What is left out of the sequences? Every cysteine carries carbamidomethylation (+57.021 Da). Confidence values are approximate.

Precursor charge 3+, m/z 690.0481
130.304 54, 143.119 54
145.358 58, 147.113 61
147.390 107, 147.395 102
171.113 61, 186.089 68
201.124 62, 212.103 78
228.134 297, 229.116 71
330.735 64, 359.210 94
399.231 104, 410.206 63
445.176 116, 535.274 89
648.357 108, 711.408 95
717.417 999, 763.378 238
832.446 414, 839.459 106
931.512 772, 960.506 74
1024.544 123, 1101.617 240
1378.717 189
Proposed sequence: LNLGEAIQQGIVDPSSTVVK (90%)
Modified residues: none
Precursor error: +0.6 ppm
Bond coverage: 9 of 19
Protein match: Uncharacterized protein LOC113494126 isoform X1 (LOC113494126, A0A7E5VIJ3)
Residues: 5254-5273
Identified fragments:
mz,ion
143.12,internal LG-CO
147.11,y1
171.11,internal LG
186.09,internal QG
201.12,internal TV
228.13,b2
359.21,y7 2+
711.41,b7
717.42,y7
832.45,y8
839.46,b8
931.51,y9
1024.54,b10
1101.62,y11

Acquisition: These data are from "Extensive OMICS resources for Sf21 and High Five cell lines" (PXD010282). Species listed for the study: Spodoptera frugiperda and Trichoplusia ni. Proteins were cut into peptides with trypsin. Processing: isotope clusters collapsed and converted to charge 1; other peaks left as measured.